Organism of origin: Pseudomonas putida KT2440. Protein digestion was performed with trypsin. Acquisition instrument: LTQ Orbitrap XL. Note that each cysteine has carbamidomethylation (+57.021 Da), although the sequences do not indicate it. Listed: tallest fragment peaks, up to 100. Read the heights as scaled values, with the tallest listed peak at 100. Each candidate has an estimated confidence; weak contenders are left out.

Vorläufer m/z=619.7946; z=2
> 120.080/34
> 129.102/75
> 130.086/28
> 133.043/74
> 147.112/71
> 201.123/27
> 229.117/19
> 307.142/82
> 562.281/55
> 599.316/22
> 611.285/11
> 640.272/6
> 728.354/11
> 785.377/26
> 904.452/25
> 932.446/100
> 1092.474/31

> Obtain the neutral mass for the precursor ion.
1237.575 Da = 2 × (m/z − 1.00728).

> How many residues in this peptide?
Length: 10 residues.

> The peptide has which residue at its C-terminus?
It is lysine (K).

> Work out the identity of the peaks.
147.112 y(1)
307.142 y(2)
640.272 y(5)
562.281 y(9) 2+
229.117 b(2)
599.316 b(5)
728.354 b(6)
785.377 b(7)
932.446 b(8)
1092.474 b(9)
129.102 y(1)-H2O
130.086 y(1)-NH3
201.123 a(2)
904.452 a(8)
611.285 parent-NH3 2+
120.080 immonium F
133.043 immonium C(cam)

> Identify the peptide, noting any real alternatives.
DLVRDEGFCK (99%)

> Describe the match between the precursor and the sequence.
m/z (calc) = 619.7953; error = -1.2 ppm.

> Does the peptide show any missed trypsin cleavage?
The count is 1, after R4.

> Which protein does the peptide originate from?
Biotin carboxylase (accC, Q88QD6), residues 426 to 435.